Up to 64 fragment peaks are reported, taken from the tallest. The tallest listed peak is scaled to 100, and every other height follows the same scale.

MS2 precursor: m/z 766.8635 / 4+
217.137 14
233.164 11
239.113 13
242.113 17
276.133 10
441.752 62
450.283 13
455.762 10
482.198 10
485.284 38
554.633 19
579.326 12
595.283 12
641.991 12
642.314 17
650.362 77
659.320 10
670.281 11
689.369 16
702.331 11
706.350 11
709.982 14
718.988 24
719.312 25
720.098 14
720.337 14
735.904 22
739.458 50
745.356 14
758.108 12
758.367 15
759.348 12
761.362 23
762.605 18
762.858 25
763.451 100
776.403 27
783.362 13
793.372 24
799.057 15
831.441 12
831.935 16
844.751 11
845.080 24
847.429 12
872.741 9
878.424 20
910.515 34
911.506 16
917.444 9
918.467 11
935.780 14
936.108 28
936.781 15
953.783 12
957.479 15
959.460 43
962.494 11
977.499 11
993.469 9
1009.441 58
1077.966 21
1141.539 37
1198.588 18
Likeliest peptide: STAGDTHLGGEDFDNRMVNHFIAEFKR
Estimated probability: 0.99
Mods: none; Molecular formula: C132H198N40O43S; Calculated mass: 3063.4257 Da; Precursor mass error: -0.3 ppm; Backbone bonds with an ion: 14 of 26; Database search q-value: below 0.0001; Source protein: Heat shock cognate 71 kDa protein (HSPA8, P11142); Observed mass: 3063.425 Da
Explained peaks:
m/z 450.283: y3
m/z 579.326: y4
m/z 650.362: y5
m/z 763.451: y6
m/z 910.515: y7
m/z 455.762: y7++
m/z 831.441: y13++
m/z 554.633: y13+++
m/z 962.494: y15++
m/z 641.991: y15+++
m/z 1141.539: y19++
m/z 761.362: y19+++
m/z 799.057: y20+++
m/z 844.751: y21+++
m/z 878.424: y22+++
m/z 935.780: y24+++
m/z 959.460: y25+++
m/z 670.281: b7
m/z 783.362: b8
m/z 1009.441: b19++
m/z 1077.966: b20++
m/z 718.988: b20+++
m/z 242.113: b3-H2O
m/z 762.605: precursor-NH3++++
m/z 239.113: TH internal
m/z 762.858: precursor-NH3++++ M+1
m/z 845.080: y21+++ M+1
m/z 936.108: y24+++ M+1

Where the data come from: The biological source of the sample is Homo sapiens. The sample: strain: HEK293; material: cell lysate; extract: GFP-Trap affinity pull-down. Protease used: trypsin. Acquisition: HCD on Q Exactive HF-X.